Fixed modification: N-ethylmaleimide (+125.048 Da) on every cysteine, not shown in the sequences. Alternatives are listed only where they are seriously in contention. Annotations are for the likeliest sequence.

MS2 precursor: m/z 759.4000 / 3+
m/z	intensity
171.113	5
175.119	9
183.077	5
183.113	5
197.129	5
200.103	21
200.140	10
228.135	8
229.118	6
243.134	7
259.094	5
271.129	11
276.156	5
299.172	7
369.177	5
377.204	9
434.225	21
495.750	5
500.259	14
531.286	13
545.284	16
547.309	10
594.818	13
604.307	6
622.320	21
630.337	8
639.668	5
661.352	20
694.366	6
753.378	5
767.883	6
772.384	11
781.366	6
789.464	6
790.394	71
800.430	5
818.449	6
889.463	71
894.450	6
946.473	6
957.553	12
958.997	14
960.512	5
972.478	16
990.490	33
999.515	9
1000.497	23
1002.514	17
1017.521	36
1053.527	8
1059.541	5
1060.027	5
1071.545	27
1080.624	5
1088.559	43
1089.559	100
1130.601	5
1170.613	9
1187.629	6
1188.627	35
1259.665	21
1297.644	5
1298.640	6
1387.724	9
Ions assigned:
* 1089.559 = b10
* 790.394 = y7
* 889.463 = y8
* 1088.559 = y10
* 1017.521 = y9
* 1188.627 = b11
* 990.490 = b9
* 1071.545 = b10-H2O
* 1000.497 = y9-NH3
* 622.320 = b5
* 200.103 = internal-AQ
* 434.225 = y4
* 1259.665 = b12
* 661.352 = y6
* 545.284 = b10^2
* 972.478 = b9-H2O
* 500.259 = y9-H2O^2
* 594.818 = b11^2
* 772.384 = y7-H2O
* 200.140 = internal-QV-CO
* 547.309 = y5
* 1170.613 = b11-H2O
* 999.515 = y9-H2O
* 1387.724 = b13
* 377.204 = y3
* 228.135 = internal-QV
* 630.337 = b12^2
* 299.172 = internal-VAQ
* 243.134 = internal-EL
* 604.307 = b5-H2O
* 694.366 = b13^2
* 1187.629 = y11
* 818.449 = b7
* 229.118 = internal-VE
* 276.156 = y2
* 800.430 = b7-H2O
* 495.750 = b9^2
* 259.094 = b2
* 369.177 = internal-PVGD
* 171.113 = internal-VA
* 197.129 = internal-PV
Interpretation: EELLHPVGDVVAQVENLGTEK (firm)
Modified residues: none | Formula: C99H162N26O35 | Mass error: +3.8 ppm | Bond coverage: 14 of 20 | From protein: 205 kDa microtubule-associated protein (Map205, P23226) | Species: Drosophila melanogaster | Observed mass: 2275.178 Da | Residues whose order the peaks leave open: L3-H5, P6-V7, G8-D9, E20-K21

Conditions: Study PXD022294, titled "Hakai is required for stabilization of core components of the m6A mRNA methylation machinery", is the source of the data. The material is from Drosophila melanogaster. Conditions of this sample: strain: S2R+; material: cells; genotype: control knockdown (lacZ dsRNA). Protease: trypsin. Peptides were fragmented with HCD and the spectra were recorded on Q Exactive Plus.